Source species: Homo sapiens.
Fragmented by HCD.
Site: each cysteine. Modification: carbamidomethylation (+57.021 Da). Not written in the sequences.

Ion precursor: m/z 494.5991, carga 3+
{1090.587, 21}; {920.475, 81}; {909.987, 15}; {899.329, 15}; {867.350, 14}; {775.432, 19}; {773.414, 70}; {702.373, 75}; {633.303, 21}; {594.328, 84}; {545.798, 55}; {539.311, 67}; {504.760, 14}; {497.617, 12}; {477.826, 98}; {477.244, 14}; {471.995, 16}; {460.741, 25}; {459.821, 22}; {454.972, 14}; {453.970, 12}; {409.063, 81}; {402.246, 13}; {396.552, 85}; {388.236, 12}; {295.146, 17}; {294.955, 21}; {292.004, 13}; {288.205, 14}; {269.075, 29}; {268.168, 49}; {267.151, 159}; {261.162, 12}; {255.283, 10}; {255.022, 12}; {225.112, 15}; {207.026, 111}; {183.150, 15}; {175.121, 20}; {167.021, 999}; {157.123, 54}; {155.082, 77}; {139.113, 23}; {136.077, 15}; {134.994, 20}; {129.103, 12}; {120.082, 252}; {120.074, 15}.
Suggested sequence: FFPGLFAYHNIR 99%
PTMs: none
Theoretical neutral mass: 1480.7616 Da
Bonds covered: 9 of 11
Protein match: Protein phosphatase Slingshot homolog 1 (SSH1, Q8WYL5)
Protein positions: 348-359
Organism: Homo sapiens
Fragment assignments: 120.08 [imm F], 267.15 [a2], 396.55 [y10+++], 594.33 [y10++], 920.48 [y7], 702.37 [y5], 773.41 [y6], 539.31 [y4], 545.80 [y9++], 268.17 [int. PGL], 460.74 [y7++], 1090.59 [y9], 175.12 [y1], 295.15 [b2], 136.08 [imm Y], 288.21 [y2], 402.25 [y3]